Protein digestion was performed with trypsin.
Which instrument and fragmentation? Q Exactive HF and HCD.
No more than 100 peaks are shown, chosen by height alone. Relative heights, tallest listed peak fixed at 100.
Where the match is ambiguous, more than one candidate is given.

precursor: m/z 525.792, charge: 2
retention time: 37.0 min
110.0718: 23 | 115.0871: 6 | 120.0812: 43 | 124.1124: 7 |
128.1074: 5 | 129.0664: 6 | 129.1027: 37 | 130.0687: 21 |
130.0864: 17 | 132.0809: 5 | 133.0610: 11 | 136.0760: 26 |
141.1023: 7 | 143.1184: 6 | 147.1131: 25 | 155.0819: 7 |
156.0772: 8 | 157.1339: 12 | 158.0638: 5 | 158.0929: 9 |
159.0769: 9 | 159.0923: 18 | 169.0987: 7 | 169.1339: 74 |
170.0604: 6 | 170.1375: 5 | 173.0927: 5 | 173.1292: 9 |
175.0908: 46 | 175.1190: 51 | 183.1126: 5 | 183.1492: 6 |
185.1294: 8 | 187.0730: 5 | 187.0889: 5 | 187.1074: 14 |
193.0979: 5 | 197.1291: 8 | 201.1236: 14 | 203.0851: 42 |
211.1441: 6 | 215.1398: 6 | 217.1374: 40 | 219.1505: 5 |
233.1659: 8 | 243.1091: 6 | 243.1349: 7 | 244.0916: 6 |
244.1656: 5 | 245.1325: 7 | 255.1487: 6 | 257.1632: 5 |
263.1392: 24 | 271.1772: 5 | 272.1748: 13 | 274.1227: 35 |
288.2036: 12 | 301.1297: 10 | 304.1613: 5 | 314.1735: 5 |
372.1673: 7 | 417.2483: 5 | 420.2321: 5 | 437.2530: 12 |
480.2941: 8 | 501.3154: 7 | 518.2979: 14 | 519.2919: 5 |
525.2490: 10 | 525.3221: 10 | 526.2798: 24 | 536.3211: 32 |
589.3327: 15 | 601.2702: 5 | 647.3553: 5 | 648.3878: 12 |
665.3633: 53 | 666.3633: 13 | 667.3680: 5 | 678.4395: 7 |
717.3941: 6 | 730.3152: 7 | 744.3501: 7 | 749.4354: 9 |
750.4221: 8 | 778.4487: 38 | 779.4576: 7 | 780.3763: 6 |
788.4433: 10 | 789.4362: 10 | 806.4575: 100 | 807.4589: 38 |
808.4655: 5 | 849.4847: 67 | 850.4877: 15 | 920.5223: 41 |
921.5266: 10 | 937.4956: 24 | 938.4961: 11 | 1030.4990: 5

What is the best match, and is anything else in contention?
{"LMGTFNVIR": 0.99}

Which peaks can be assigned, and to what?
ion	m/z
Imm-F	120.0812
y1-NH3	158.0929
y1	175.1190
a2	217.1374
b2	245.1325
y2-NH3	271.1772
y2	288.2036
y4	501.3154
y5	648.3878
y6	749.4354
y7-H2O	788.4433
y7-NH3	789.4362
y7	806.4575
y7 iso1	807.4589
y7 iso2	808.4655
y8	937.4956
y8 iso1	938.4961

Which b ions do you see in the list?
b2.